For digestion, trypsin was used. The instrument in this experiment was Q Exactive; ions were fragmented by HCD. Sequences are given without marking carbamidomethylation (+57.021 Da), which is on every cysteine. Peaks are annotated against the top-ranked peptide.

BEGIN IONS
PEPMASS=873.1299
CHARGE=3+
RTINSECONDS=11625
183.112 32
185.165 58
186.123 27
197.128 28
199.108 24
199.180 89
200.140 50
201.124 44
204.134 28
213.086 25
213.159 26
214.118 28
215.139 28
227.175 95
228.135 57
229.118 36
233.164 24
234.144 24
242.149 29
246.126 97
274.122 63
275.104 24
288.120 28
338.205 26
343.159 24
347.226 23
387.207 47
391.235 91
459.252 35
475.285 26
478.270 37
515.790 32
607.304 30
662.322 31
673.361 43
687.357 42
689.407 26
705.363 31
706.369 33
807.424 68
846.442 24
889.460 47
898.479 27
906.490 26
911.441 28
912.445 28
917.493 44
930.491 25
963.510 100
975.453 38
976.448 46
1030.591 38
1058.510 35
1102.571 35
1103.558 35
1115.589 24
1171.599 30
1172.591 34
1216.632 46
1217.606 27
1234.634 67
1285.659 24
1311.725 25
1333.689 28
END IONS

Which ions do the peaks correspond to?
y3 +PFK 391.24 | y5 +TD 607.30 | y6 +V 706.37 | y7 +T 807.42 | y8 +V 906.49 | y9 +G 963.51 | y12 +GDV 1234.63 | y13 +V 1333.69 | b2 +CI 274.12 | b3 +I 387.21 | b9 1058.51 | b10 +I 1171.60 | y8-NH3 889.46 | y12-H2O 1216.63 | y12-NH3 1217.61 | b8-NH3 912.45 | a2 246.13

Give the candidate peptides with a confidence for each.
#1 CIIVEEGKEILVGDVGVTVTDPFK: 0.99

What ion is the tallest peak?
The peak at m/z 963.510 belongs to y9, i.e. the last 9 residues (GVTVTDPFK), charge 1+.

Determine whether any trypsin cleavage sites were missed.
Count: 1. Location: after K8.

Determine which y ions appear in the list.
y3, y5, y6, y7, y8, y9, y12 and y13.